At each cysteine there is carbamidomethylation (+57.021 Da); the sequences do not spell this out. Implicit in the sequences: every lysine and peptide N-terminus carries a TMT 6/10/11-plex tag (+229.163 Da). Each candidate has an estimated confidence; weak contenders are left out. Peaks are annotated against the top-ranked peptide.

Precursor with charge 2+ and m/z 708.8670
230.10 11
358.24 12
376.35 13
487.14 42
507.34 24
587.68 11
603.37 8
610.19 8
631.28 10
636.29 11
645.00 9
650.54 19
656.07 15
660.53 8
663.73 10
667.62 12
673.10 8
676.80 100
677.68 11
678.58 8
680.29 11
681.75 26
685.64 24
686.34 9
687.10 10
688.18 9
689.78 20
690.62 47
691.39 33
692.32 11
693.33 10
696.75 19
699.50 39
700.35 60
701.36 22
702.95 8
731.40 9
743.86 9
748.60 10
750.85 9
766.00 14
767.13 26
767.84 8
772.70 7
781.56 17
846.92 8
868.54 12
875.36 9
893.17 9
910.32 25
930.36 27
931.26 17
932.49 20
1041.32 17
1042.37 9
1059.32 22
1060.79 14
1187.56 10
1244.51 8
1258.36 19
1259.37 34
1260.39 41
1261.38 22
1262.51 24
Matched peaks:
- 358.24: b1 or y1-H2O
- 376.35: y1
- 487.14: b2
- 507.34: y2
- 636.29: y3
- 699.50: p-H2O++
- 767.13: y4
- 910.32: b5
- 930.36: y5
- 931.26: y5 M+1
- 1041.32: b6
- 1042.37: b6 M+1
- 1059.32: y6
Ranking:
1. QEYMEMK: high
Molecular formula: C56[13C]8H103N11[15N]2O18S2
Mass error: -0.0 ppm
Cleavages seen: 6 of 6
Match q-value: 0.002
Protein match: E3 ubiquitin/ISG15 ligase TRIM25 (Trim25, Q61510)
Taxon: Mus musculus
Observed mass: 1415.719 Da

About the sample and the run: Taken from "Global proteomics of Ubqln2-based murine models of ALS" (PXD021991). Species listed for the study: Homo sapiens and Mus musculus. Sample details: material: hippocampus; tmt channels: Ubqln2 knockout and wild type littermates mixed; method: TMT10-plex SPS-MS3, Orbitrap Fusion; fraction: 3. Proteins were proteolysed with trypsin. Fragmentation was done with CID. MS2 resolution: low (0.5 m/z tolerance).